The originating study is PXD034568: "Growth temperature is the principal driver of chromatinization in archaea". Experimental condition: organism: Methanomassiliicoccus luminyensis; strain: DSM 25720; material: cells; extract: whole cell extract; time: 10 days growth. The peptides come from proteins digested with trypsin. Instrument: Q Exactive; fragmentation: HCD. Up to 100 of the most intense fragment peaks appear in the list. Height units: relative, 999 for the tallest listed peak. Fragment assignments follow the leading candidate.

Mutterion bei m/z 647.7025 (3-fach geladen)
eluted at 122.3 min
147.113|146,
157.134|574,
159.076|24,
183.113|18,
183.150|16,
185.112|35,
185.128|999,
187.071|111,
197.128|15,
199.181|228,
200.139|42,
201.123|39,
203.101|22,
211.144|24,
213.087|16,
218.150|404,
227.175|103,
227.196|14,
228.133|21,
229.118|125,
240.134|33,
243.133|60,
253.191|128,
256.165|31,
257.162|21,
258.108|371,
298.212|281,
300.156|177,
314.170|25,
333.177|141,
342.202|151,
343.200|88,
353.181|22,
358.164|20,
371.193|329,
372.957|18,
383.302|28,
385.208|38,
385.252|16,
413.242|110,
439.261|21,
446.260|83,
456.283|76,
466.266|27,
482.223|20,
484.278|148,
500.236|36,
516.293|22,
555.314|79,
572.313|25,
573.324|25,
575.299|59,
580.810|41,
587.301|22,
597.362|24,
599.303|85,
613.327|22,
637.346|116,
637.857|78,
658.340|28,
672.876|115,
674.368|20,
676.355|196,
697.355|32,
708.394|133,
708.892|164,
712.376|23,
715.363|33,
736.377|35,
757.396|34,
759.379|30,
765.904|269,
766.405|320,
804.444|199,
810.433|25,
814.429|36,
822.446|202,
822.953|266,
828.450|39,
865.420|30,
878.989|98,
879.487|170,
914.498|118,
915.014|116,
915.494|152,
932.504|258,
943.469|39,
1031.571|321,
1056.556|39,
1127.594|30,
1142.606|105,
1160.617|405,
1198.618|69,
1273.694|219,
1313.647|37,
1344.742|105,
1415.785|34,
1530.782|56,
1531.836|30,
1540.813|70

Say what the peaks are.
147.113 y1+, 157.134 a2+, 159.076 internal DA-CO, 185.128 b2+, 187.071 internal DA, 199.181 internal LL-CO, 200.139 y2-H2O+, 201.123 y2-NH3+, 218.150 y2+, 227.175 internal LL, 228.133 internal VQ, 229.118 internal LD, 243.133 internal IE, 256.165 internal AAI, 257.162 internal QK, 258.108 internal DAA, 298.212 b3+, 300.156 internal LDA, 314.170 internal AIE, 333.177 y3+, 342.202 internal LLD, 371.193 internal LDAA, 385.208 internal AAIE, 413.242 internal ALLD, 446.260 y4+, 516.293 y9++, 575.299 y5+, 580.810 y10++, 597.362 b6+, 637.346 y11++, 658.340 y6-H2O+, 672.876 y12++, 676.355 y6+, 708.394 y13++, 708.892 y13++ M+1, 757.396 y14-NH3++, 765.904 y14++, 766.405 y14++ M+1, 804.444 y7+, 822.446 y15++, 822.953 y15++ M+1, 878.989 y16++, 879.487 y16++ M+1, 914.498 y17++, 915.494 y8-NH3+, 932.504 y8+, 1031.571 y9+, 1142.606 y10-H2O+, 1160.617 y10+, 1273.694 y11+, 1344.742 y12+, 1415.785 y13+, 1530.782 y14+

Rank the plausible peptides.
IALLDAAIEVQKTEIDAK - 99%

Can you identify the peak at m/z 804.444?
Ion: y7+. m/z: 804.444. Corresponds to the last 7 residues (KTEIDAK), charge 1+.

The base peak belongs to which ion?
m/z 185.128, ion b2+, the first 2 residues (IA), charge 1+.

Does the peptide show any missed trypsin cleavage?
missed=1; after K12.